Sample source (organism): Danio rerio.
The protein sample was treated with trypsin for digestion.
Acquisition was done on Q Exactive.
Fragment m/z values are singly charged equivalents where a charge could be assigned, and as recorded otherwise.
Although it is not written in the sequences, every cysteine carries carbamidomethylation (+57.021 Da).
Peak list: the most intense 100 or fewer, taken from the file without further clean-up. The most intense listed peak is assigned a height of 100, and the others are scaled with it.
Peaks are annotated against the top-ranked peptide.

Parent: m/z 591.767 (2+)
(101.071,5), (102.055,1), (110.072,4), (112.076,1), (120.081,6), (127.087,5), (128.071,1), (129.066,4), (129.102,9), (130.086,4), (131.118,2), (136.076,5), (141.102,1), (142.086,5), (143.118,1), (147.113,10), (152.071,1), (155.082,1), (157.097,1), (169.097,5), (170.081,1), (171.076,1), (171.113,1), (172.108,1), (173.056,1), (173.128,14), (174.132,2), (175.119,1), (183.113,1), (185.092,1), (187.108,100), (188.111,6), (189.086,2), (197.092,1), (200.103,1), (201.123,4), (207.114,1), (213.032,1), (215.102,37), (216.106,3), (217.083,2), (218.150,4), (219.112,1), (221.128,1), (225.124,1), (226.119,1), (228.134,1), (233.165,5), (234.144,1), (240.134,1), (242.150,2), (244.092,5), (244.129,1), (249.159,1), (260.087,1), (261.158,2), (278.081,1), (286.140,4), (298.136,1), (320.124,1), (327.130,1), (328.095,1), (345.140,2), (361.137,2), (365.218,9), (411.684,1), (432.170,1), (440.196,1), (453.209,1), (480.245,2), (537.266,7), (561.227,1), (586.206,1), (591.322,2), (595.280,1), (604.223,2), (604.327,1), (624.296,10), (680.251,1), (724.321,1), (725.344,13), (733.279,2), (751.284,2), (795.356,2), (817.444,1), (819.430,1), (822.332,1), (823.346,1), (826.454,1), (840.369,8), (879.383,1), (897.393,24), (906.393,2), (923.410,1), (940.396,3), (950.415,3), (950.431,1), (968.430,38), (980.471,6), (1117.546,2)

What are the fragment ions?
y1 +K at 147.113, y2 +A at 218.150, y3 +F at 365.218, y4 +D at 480.245, y5 +G at 537.266, y6 +S at 624.296, y7 +T at 725.344, y8 +D at 840.369, y9 +G at 897.393, y10 +A at 968.430, b2 +DV at 215.102, b3 +A at 286.140, y1-H2O at 129.102, y1-NH3 at 130.086, y2-NH3 at 201.123, y8-NH3 at 823.346, y8-H2O^2 at 411.684, y9-H2O at 879.383, y9-H2O^2 at 440.196, y10-H2O at 950.415, b2-H2O at 197.092, a2 at 187.108, internal AG-CO at 101.071, internal AG at 129.066, internal VA-CO at 143.118, internal TS-H2O at 171.076, internal VA at 171.113, internal GD at 173.056, internal TS at 189.086, internal DT at 217.083, internal FA at 219.112, internal VAG at 228.134, internal AGD at 244.092, internal SGD at 260.087, internal GDF at 320.124, internal AGDT at 345.140, internal GDTS at 361.137, imm F at 120.081, a2 13C at 188.111, b2 13C at 216.106

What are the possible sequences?
DVAGDTSGDFAK
Confidence: 0.99